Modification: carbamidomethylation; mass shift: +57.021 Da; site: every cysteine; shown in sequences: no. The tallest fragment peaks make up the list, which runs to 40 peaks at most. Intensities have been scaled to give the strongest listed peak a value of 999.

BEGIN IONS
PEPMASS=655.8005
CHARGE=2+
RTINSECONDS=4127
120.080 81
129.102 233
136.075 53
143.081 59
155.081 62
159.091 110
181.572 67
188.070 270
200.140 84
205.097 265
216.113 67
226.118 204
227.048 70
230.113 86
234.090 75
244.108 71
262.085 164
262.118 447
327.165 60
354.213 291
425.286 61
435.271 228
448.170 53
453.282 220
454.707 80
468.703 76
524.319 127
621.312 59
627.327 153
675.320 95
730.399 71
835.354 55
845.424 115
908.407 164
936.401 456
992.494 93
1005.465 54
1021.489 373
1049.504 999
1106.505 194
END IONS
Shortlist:
- TCGFDRQAIGW - confident, 99%
PTMs: only the fixed ones; Matched intensity: 36%; Bond coverage: 7 of 10; Protein's organism: Homo sapiens; Order not fixed by the main ion series: T1-C2, R6-A8
Assignments: 120.080 imm F, 159.091 imm W, 205.097 y1+, 234.090 a2+, 244.108 y2-H2O+, 262.085 b2+, 262.118 y2+, 468.703 b8++, 730.399 y6+, 845.424 y7+, 908.407 a8+, 936.401 b8+, 992.494 y8+, 1106.505 b10+

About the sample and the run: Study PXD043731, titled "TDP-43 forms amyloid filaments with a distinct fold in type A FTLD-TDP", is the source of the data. The sample analysed here came from Homo sapiens. Proteolysis: chymotrypsin. Measured on Orbitrap Eclipse (HCD).